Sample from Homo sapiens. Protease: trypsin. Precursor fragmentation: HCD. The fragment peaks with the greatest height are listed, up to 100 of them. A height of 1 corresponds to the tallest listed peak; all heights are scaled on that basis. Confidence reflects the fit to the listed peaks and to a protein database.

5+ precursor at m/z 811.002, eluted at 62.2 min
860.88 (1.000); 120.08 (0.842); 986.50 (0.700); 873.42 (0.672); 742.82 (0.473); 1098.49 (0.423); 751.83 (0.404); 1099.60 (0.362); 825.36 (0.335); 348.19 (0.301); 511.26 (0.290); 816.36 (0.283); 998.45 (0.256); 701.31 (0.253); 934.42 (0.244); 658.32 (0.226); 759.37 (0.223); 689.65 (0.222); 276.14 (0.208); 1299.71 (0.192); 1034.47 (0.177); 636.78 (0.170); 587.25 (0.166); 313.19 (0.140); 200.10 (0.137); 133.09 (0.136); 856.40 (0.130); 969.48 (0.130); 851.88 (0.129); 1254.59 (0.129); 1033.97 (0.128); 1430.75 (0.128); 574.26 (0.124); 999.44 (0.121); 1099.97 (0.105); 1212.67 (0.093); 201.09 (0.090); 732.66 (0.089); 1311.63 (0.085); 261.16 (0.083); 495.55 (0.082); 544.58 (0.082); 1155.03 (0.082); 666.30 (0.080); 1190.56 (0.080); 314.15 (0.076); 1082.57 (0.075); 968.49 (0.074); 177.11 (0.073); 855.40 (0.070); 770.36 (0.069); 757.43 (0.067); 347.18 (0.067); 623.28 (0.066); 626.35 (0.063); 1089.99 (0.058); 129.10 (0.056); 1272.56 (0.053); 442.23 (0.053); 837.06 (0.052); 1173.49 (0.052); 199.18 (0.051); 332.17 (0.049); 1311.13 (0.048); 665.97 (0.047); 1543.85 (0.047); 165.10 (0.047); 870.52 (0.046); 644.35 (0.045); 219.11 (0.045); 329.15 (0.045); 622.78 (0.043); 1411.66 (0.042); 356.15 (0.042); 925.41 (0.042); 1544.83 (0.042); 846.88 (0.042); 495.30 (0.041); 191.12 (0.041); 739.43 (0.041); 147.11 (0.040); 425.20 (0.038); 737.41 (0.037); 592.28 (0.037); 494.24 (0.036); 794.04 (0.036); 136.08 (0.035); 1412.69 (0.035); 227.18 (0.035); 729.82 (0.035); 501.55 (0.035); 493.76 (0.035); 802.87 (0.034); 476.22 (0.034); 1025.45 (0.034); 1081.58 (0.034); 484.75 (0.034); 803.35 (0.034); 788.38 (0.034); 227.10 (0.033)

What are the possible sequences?
PEEVHHGEEEVETFAFQAEIAQLMSLIINTFYSNK
Chance of being right: 0.99

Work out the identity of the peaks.
860.88 = b15 2+ | 120.08 = immonium F | 986.50 = y8 | 873.42 = y7 | 742.82 = b13-H2O 2+ | 1098.49 = b19 2+ | 751.83 = b13 2+ | 1099.60 = y9 | 825.36 = b14 2+ | 348.19 = y3 | 511.26 = y4 | 816.36 = b14-H2O 2+ | 998.45 = b17 2+ | 701.31 = b12 2+ | 934.42 = b16 2+ | 658.32 = y5 | 759.37 = y6 | 689.65 = b18 3+ | 276.14 = internal FQ | 1299.71 = y11 | 1034.47 = b18 2+ iso1 | 636.78 = b11 2+ | 587.25 = b10 2+ | 313.19 = internal IAQ | 200.10 = internal QA | 856.40 = y7-NH3 | 969.48 = y8-NH3 | 851.88 = b15-H2O 2+ | 1254.59 = b22 2+ | 1033.97 = b18 2+ | 1430.75 = y12 | 574.26 = b15 3+ | 1212.67 = y10 | 201.09 = internal AE | 732.66 = b19 3+ | 1311.63 = b23 2+ iso1 | 261.16 = y2 | 1155.03 = b20 2+ | 666.30 = b17 3+ iso1 | 1190.56 = b21 2+ | 1082.57 = y9-NH3 | 968.49 = y8-H2O | 855.40 = y7-H2O | 770.36 = b20 3+ | 347.18 = internal AFQ | 623.28 = b16 3+ | 1089.99 = b19-NH3 2+ | 129.10 = y1-H2O | 1272.56 = b11 | 1173.49 = b10 | 199.18 = internal LI-CO | 332.17 = internal LMS | 1311.13 = b23 2+ | 665.97 = b17 3+ | 1543.85 = y13 | 219.11 = internal FA | 329.15 = internal QAE | 1411.66 = b25-NH3 2+ | 356.15 = b3 | 925.41 = b16-H2O 2+ | 191.12 = internal FA-CO | 147.11 = y1 | 592.28 = b5 | 494.24 = internal FAFQ | 794.04 = b21 3+ | 136.08 = immonium Y | 227.18 = internal LI | 501.55 = b13 3+ | 493.76 = y8 2+ | 476.22 = internal FQAE | 1025.45 = b18-NH3 2+ | 1081.58 = y9-H2O | 484.75 = y8-H2O 2+ | 227.10 = b2